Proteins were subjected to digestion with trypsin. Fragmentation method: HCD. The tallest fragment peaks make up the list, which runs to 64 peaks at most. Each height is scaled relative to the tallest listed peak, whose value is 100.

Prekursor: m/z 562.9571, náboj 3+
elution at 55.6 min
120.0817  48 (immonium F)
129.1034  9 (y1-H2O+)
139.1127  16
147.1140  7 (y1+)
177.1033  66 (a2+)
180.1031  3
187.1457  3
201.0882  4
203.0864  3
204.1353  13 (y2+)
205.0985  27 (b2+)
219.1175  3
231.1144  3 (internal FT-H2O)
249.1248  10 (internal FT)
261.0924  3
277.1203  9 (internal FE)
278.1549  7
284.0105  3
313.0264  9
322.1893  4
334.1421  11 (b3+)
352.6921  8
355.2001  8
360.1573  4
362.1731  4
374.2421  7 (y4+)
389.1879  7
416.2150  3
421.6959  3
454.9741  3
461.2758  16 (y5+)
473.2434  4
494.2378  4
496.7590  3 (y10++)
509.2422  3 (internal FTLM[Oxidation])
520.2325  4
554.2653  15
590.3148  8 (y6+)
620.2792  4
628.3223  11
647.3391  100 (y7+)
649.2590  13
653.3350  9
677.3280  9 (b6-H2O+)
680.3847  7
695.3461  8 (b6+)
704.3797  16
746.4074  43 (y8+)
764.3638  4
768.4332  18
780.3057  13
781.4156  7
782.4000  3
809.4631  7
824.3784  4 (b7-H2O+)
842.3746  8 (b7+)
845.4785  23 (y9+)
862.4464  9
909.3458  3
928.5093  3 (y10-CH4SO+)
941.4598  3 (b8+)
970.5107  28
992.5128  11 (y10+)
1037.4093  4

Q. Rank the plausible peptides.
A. GFEFTLM[Oxidation]VVGESGLGK
P(correct): 0.99

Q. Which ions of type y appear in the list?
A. y1, y2, y4, y5, y6, y7, y8, y9 and y10.